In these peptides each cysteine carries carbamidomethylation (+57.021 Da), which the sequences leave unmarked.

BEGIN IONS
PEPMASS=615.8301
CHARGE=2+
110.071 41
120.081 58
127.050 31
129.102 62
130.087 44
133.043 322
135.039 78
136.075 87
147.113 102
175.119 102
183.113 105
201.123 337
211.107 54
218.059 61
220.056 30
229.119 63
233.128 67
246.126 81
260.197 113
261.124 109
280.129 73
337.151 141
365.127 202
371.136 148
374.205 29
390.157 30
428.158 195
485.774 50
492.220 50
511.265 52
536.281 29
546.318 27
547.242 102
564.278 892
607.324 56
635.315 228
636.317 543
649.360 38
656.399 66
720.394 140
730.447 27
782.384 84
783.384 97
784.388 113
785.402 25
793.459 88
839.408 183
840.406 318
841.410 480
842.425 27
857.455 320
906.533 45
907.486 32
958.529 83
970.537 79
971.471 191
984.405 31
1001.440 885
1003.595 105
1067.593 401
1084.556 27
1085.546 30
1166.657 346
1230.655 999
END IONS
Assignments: 147.11 is y1; 260.20 is y2; 536.28 is y4; 649.36 is y5; 720.39 is y6; 857.46 is y7; 970.54 is y8; 485.77 is y8²⁺; 1067.59 is y9; 261.12 is b2; 374.21 is b3; 511.27 is b4; 842.43 is b7; 971.47 is b8; 1084.56 is b9; 129.10 is y1-H2O; 130.09 is y1-NH3; 656.40 is y6-CH4SO; 793.46 is y7-CH4SO; 1003.60 is y9-CH4SO; 233.13 is a2; 607.32 is p-NH3²⁺; 1230.66 is p; 110.07 is imm(H); 136.08 is imm(Y)
Best match: YPLHAIM(ox)EIK (confident, 99%)
Elemental formula: C57H91N13O15S | Calculated mass: 1229.6478 Da | Bonds covered: 9 of 9 | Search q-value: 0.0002 | Organism: Homo sapiens

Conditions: The analysed material came from Homo sapiens. The study asks which substrates the deubiquitinase USP20 binds in T-cell acute lymphoblastic leukemia, with HIF1A as the candidate. Sample conditions: material: cell lysate immunoprecipitate; genotype: USP20-Flag overexpression; treatment: anti-Flag (USP20-Flag) pull-down. The peptides result from digestion with trypsin. The mass spectrometer was Orbitrap Exploris 480. Charge deconvolution was applied to those fragments whose charge was readable.